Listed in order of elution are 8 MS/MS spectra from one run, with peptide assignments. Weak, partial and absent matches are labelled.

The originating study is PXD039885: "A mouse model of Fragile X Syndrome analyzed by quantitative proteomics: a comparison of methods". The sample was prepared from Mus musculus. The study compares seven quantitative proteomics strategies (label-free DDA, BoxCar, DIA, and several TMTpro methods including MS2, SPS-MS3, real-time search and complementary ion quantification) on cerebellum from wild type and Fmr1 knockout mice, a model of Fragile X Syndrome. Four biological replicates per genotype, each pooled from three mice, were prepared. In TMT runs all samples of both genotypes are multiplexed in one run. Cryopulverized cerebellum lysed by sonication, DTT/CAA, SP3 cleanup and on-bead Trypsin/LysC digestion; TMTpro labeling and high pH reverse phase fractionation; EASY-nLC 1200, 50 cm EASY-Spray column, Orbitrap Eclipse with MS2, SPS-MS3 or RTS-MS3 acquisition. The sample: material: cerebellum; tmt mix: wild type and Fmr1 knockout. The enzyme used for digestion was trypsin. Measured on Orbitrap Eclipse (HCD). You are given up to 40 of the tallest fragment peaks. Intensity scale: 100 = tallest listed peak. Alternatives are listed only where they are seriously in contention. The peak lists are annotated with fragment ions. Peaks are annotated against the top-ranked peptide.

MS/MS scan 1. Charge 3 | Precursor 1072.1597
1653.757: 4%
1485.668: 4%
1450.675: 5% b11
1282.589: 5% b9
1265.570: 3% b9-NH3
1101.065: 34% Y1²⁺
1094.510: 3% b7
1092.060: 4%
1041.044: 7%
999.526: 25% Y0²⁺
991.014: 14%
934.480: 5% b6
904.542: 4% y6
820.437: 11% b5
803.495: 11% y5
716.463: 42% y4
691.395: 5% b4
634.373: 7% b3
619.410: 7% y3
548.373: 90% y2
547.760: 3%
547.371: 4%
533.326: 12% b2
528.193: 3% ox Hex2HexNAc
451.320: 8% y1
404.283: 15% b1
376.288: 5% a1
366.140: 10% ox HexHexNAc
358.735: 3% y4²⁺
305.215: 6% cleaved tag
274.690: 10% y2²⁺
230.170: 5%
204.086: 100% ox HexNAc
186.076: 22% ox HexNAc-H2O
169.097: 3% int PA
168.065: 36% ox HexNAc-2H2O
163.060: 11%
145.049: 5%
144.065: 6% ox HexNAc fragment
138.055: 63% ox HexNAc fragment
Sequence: (tmtpro)-VETGEN(HexNAc2Hex5)C(cam)TSPAPK(tmtpro)
ID confidence: 0.90
Error: -1.3 ppm
Intensity explained: 90%
Bond coverage: 12 of 12
From protein: Inositol 1,4,5-trisphosphate-gated calcium channel ITPR1 (Itpr1, P11881)
Residues: 2498-2510
Neutral mass: 3213.457 Da
Order taken from the database: none

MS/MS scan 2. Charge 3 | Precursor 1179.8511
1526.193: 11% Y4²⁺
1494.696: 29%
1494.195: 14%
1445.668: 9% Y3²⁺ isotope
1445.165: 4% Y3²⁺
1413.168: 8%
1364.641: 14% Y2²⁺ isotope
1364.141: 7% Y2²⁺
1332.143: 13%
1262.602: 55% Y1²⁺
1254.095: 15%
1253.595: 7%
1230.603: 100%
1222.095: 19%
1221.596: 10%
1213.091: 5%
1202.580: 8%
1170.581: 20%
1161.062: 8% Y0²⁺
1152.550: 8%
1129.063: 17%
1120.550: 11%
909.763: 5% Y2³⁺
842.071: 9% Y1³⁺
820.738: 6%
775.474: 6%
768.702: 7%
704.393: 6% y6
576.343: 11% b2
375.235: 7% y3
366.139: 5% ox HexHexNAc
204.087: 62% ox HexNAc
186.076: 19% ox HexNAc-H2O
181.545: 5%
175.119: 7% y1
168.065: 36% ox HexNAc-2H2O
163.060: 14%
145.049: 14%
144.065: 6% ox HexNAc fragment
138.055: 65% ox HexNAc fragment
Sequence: (tmtpro)-RDAM(ox)VGN(HexNAc2Hex5)YTC(cam)EVTELSR
ID confidence: 0.90
Error: -0.7 ppm
Intensity explained: 51%
Bond coverage: 4 of 16
From protein: Leukocyte surface antigen CD47 (Cd47, Q61735)
Residues: 103-119
Neutral mass: 3536.531 Da
Order taken from the database: R1-D2, A3-E11, V12-E14, L15-S16

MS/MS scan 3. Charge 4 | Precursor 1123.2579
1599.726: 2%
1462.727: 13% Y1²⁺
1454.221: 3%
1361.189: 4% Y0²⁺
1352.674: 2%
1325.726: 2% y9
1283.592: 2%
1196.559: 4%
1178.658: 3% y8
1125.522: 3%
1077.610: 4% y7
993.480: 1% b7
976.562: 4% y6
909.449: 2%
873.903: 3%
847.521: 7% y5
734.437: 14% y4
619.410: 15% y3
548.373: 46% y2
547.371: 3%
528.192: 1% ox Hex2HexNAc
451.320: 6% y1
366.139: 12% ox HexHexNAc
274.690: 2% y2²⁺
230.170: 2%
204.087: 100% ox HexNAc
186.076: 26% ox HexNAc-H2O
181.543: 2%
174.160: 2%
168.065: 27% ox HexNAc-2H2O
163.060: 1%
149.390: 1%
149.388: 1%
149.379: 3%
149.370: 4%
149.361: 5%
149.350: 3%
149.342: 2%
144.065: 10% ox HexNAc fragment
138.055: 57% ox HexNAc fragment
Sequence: (tmtpro)-GTNESEASSTQFTTEIDAPK(tmtpro) with an N-glycan of about 1769 Da, composition not settled
ID confidence: 0.90
Neutral mass: 4489.002 Da

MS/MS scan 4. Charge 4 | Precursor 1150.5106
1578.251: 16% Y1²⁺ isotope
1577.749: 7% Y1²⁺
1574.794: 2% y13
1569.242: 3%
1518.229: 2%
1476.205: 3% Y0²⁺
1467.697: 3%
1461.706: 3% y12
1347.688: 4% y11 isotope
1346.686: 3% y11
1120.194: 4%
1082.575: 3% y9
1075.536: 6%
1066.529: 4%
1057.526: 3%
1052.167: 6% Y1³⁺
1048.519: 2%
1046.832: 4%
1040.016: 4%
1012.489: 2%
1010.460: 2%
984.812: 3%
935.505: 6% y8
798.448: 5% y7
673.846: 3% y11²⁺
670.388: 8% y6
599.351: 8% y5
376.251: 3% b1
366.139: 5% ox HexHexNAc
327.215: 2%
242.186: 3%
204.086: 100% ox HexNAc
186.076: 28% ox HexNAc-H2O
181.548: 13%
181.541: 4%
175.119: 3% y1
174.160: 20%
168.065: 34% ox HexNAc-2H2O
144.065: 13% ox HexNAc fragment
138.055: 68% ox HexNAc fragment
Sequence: (tmtpro)-ANDSDQGANAEIDYTFHQAPEVVR carrying about 1648 Da of N-glycan of unsettled composition
ID confidence: 0.90
Neutral mass: 4598.013 Da

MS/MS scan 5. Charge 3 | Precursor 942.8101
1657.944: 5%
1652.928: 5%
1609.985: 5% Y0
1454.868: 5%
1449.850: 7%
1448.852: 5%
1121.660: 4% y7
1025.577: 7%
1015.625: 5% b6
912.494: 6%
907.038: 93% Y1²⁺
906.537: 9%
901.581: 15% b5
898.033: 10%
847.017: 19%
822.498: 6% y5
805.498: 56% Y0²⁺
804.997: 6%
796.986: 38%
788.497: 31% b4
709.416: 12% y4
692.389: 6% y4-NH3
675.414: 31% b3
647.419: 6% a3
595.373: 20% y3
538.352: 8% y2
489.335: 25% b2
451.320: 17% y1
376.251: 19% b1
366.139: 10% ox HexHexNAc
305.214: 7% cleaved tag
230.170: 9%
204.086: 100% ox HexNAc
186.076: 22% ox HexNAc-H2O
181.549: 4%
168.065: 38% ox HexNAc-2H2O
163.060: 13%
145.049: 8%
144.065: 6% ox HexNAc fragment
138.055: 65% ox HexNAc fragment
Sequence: (tmtpro)-ALWLLN(HexNAc2Hex5)GSK(tmtpro)
ID confidence: 0.90
Error: +0.3 ppm
Intensity explained: 79%
Bond coverage: 8 of 8
From protein: Semaphorin-4G (Sema4g, Q9WUH7)
Residues: 591-599
Neutral mass: 2825.408 Da
Order taken from the database: none

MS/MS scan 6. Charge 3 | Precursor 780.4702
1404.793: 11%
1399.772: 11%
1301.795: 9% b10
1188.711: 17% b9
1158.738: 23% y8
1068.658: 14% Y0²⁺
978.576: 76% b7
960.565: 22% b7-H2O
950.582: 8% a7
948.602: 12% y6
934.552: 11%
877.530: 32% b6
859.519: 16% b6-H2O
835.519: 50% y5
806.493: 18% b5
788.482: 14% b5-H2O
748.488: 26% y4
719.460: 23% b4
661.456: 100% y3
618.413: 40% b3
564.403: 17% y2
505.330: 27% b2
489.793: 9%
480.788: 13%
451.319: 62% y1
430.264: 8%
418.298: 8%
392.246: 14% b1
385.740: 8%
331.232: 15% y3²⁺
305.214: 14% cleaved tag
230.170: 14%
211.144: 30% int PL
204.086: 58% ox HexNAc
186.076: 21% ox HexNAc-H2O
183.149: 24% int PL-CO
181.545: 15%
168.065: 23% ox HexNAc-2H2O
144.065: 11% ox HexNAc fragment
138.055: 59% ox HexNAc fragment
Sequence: (tmtpro)-SIITSATPLISSPLK(tmtpro) + O-linked sugar of composition HexNAc1 (+203.079 Da) (site open)
ID confidence: 0.90
Neutral mass: 2338.389 Da

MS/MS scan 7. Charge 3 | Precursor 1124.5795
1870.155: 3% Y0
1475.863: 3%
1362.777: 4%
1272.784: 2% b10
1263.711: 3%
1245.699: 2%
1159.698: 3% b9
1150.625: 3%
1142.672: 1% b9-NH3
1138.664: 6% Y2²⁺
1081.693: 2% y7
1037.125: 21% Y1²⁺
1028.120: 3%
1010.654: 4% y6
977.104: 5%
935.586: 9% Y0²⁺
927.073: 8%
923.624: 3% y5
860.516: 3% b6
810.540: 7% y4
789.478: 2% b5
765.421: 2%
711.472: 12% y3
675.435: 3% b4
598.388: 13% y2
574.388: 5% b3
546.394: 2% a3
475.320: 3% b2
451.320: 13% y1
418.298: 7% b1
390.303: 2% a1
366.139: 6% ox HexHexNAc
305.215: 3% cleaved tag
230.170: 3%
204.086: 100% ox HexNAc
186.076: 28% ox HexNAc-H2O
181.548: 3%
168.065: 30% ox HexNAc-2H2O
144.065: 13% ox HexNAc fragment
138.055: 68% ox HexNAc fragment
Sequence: (tmtpro)-LGVTN(HexNAc5Hex3)ASLVLFK(tmtpro)
ID confidence: 0.90
Error: +0.9 ppm
Intensity explained: 91%
Bond coverage: 11 of 11
From protein: Limbic system-associated membrane protein (Lsamp, F6SB80)
Residues: 74-85
Neutral mass: 3370.717 Da
Order taken from the database: none

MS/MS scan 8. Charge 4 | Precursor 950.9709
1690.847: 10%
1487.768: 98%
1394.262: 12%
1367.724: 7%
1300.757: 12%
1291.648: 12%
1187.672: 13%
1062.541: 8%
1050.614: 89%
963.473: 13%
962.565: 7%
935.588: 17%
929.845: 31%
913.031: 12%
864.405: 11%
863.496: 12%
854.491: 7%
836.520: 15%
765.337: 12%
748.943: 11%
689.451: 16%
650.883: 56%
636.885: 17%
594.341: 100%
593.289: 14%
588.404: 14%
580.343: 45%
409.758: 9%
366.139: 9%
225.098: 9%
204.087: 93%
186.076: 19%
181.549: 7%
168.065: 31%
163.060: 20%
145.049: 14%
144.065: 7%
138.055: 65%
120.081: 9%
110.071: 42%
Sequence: unassigned
Neutral mass: 3799.854 Da